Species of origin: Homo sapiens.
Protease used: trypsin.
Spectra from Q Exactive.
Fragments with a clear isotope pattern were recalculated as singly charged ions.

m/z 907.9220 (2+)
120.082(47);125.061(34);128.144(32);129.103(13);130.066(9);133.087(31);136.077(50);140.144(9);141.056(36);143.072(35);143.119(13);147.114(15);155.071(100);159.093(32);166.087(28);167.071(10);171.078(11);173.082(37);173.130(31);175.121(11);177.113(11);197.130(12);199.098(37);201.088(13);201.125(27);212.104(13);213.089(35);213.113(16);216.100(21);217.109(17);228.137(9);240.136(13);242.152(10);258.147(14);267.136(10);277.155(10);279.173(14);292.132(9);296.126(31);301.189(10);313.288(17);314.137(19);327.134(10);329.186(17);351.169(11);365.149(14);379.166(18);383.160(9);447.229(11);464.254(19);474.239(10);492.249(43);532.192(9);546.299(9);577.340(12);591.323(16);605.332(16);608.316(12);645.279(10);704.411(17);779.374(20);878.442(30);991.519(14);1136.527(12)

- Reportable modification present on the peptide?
  Nope.

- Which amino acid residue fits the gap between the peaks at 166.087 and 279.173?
  Subtraction gives 113.086, which matches the residue mass of leucine or isoleucine (L/I) (113.084).

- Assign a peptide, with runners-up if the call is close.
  {"LSGAYLVDDSDPDTSLF": "confident, 99%"}

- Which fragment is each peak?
  120.08 = immonium F; 136.08 = immonium Y; 166.09 = y1; 173.13 = a2; 201.13 = b2; 216.10 = internal-SGA; 240.14 = b3-H2O; 258.15 = b3; 279.17 = y2; 292.13 = internal-GAY; 296.13 = internal-PDT-H2O; 301.19 = a4; 314.14 = internal-PDT; 329.19 = b4; 379.17 = internal-SGAY; 464.25 = a5; 474.24 = b5-H2O; 492.25 = b5; 577.34 = a6; 605.33 = b6; 704.41 = b7; 1136.53 = b11

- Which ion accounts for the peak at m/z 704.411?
  m/z 704.411 is b7: the first 7 residues (LSGAYLV), charge 1+.

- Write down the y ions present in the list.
  y1 and y2.